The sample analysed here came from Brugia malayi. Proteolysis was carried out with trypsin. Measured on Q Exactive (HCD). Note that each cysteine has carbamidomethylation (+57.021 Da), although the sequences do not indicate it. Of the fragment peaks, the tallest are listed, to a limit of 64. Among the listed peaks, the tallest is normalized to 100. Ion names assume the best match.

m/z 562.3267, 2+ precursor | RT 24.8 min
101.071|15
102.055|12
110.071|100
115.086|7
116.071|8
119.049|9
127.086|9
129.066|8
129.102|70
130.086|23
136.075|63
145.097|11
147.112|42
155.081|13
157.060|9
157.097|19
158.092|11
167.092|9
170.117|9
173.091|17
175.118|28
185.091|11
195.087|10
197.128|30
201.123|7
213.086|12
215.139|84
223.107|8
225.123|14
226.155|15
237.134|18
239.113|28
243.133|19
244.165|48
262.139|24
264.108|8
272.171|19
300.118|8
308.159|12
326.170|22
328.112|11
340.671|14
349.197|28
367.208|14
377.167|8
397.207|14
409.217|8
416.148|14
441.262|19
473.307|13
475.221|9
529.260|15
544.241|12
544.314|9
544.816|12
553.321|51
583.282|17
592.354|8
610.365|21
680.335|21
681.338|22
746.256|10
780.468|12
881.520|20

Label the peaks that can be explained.
110.071 [H immonium], 215.139 [a2], 129.102 [y1-H2O], 553.321 [prec-H2O^2], 244.165 [y2], 147.112 [y1], 239.113 [int(HT)], 349.197 [int(HTK-H2O)], 130.086 [y1-NH3], 326.170 [b3-H2O], 610.365 [y5], 881.520 [y8], 243.133 [b2], 441.262 [y8^2], 237.134 [int(VH)], 173.091 [int(TA)], 226.155 [y2-H2O], 397.207 [b4-H2O], 367.208 [int(HTK)], 225.123 [b2-H2O], 155.081 [int(TA-H2O)], 473.307 [y4], 102.055 [a1], 780.468 [y7], 145.097 [int(TA-CO)], 592.354 [y5-H2O], 409.217 [int(TAVH)]

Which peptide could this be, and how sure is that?
ELTAVHTKPK
Confidence in the match: 99%

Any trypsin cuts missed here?
No, none.

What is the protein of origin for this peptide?
Fibronectin type III domain containing protein (Bm4801, A0A4E9F3V9), residues 3240 to 3249.

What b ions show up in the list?
b2.